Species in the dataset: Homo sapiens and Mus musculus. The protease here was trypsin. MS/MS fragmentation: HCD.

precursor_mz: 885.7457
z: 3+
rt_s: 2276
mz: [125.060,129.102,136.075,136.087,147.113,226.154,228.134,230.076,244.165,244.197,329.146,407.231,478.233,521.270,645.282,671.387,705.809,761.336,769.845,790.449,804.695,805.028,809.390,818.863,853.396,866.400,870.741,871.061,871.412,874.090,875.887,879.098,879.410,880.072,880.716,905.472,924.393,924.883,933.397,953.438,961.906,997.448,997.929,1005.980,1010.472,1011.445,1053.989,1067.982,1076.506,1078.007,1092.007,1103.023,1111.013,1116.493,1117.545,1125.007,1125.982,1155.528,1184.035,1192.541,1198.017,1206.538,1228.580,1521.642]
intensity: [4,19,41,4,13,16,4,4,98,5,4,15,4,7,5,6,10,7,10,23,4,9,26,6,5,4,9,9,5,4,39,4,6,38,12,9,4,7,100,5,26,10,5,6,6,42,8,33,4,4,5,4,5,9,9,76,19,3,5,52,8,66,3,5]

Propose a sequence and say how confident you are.
NDVC[Carbamidomethyl]RPGRYYEQPDN[Deamidated]GVLNYPK (confidence 99%)

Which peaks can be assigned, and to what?
- 147.11: y1
- 244.17: y2
- 407.23: y3
- 521.27: y4
- 790.45: y7
- 905.47: y8
- 1117.55: y10
- 1005.98: y17++
- 809.39: y20+++
- 230.08: b2
- 329.15: b3
- 645.28: b5
- 478.23: b8++
- 705.81: b11++
- 769.85: b12++
- 875.89: b14++
- 933.40: b15++
- 961.91: b16++
- 1011.45: b17++
- 1067.98: b18++
- 1125.01: b19++
- 1206.54: b20++
- 129.10: y1-H2O
- 226.15: y2-H2O
- 1228.58: y11-NH3
- 1155.53: y19-NH3++
- 1521.64: b12-NH3
- 761.34: b12-NH3++
- 924.39: b15-H2O++
- 924.88: b15-NH3++
- 1116.49: b19-NH3++
- 1198.02: b20-NH3++
- 880.07: prec-NH3+++
- 228.13: internal-LN
- 136.08: Y immonium